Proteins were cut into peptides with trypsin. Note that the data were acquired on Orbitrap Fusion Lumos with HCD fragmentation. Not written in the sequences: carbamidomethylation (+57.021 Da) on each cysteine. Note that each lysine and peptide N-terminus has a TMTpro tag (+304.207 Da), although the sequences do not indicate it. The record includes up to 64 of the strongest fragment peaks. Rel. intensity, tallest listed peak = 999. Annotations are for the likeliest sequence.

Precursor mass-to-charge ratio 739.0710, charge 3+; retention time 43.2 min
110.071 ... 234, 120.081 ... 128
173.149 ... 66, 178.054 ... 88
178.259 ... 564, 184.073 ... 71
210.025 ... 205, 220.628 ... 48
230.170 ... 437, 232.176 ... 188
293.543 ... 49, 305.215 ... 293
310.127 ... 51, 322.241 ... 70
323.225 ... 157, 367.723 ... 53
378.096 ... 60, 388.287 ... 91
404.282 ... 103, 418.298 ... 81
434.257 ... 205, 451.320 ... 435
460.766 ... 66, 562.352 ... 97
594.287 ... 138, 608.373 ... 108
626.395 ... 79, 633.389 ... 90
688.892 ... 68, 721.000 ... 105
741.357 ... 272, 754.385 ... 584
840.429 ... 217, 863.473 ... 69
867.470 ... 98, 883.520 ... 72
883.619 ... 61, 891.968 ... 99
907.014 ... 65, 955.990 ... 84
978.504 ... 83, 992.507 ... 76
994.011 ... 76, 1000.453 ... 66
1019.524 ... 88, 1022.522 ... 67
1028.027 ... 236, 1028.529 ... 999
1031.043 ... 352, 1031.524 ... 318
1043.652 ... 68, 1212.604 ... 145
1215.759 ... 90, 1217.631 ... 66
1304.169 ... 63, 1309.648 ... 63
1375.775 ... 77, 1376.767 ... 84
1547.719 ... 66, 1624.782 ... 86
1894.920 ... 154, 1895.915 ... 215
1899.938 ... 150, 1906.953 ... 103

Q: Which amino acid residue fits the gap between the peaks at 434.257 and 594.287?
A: A difference of 160.030 is observed; it matches cysteine (C) with carbamidomethylation, residue mass 160.031.

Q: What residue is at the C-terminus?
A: Residue: lysine (K).

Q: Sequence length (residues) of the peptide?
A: 10 amino acid residues.

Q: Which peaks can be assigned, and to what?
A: y1 at 451.320, intact tag at 305.215, b3 at 741.357, b4 at 840.429, b1 at 434.257, b2 at 594.287, imm F at 120.081, y5^2+ at 608.373, y6 isotope at 1376.767, y6 at 1375.775, y3 at 1043.652, b5 at 1000.453, y2 at 883.619

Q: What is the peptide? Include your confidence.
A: ECFVCTACKK - very high

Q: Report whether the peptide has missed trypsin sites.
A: No cut occurred after K9, so the count is 1.

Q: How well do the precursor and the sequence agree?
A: Since the calculated m/z is 739.0666, the error works out to +5.9 ppm.

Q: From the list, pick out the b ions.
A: b1, b2, b3, b4 and b5.

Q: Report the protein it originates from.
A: Four and a half LIM domains protein 2 (Fhl2, O70433), residues 184 to 193.